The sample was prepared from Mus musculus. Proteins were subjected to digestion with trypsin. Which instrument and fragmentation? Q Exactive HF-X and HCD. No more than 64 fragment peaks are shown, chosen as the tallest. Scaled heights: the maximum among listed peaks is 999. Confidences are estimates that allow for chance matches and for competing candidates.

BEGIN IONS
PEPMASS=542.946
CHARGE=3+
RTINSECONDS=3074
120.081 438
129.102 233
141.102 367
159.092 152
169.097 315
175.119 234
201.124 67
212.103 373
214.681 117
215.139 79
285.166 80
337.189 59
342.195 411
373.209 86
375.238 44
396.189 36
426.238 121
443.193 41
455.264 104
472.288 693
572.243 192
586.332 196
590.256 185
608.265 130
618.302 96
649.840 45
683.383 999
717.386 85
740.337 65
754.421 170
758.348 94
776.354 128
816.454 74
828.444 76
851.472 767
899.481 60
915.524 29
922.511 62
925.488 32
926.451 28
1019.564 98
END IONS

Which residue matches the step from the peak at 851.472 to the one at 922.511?
The gap is 71.039, which matches alanine (A), residue mass 71.037.

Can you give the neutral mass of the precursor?
Computed: 1625.816 Da. Method: (m/z − 1.00728) × 3.

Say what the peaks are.
175.119 → y1 +R
375.238 → y3 +SL
472.288 → y4 +P
586.332 → y5 +N
683.383 → y6 +P
342.195 → y6²⁺
754.421 → y7 +A
851.472 → y8 +P
426.238 → y8²⁺
922.511 → y9 +A
1019.564 → y10 +P
608.265 → b7
776.354 → b9 +PA
455.264 → y4-NH3
443.193 → b6-H2O
590.256 → b7-H2O
758.348 → b9-H2O
141.102 → int(PA-CO)
169.097 → int(PA)
201.124 → int(SL)
212.103 → int(PN)
337.189 → int(PAPA)
396.189 → int(PNPS)
120.081 → F immonium

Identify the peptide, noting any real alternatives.
AGSTGSFPAPAPNPSLR
Confidence in the match: near certain

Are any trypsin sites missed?
Missed sites: 0.

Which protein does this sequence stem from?
SURP and G-patch domain-containing protein 1 (Sugp1, Q8CH02), residues 317 to 333.

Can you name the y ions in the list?
y1, y3, y4, y5, y6, y7, y8, y9 and y10.